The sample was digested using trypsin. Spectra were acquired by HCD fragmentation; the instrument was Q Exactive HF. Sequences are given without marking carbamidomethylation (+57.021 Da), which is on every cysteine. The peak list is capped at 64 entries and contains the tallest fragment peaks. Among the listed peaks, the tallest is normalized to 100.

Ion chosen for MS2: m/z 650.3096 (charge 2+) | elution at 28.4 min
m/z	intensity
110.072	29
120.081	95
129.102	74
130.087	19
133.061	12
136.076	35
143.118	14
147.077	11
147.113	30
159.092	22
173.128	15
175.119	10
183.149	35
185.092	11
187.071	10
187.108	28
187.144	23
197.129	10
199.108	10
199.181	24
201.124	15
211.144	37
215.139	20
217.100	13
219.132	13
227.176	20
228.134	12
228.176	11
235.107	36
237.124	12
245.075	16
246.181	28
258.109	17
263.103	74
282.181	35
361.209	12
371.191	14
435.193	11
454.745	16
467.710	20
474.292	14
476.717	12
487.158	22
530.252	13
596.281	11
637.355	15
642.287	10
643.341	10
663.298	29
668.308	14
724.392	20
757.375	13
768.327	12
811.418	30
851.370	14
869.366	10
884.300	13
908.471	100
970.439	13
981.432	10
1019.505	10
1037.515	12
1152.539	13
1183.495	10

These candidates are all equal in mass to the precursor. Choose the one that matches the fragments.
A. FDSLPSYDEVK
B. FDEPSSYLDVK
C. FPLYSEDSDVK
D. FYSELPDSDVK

B, namely FDEPSSYLDVK. Matching the b and y ions to the spectrum gives 5 for A, 12 for B, 4 for C and 4 for D.

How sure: firm
Fragment ions:
120.081,imm. F
129.102,y1-H2O
130.087,y1-NH3
136.076,imm. Y
147.113,y1
185.092,PS internal
235.107,a2
245.075,DE internal
246.181,y2
263.103,b2
361.209,y3
454.745,y8^2
474.292,y4
637.355,y5
663.298,PSSYLD internal
724.392,y6
811.418,y7
908.471,y8
1019.505,y9-H2O
1037.515,y9
1152.539,y10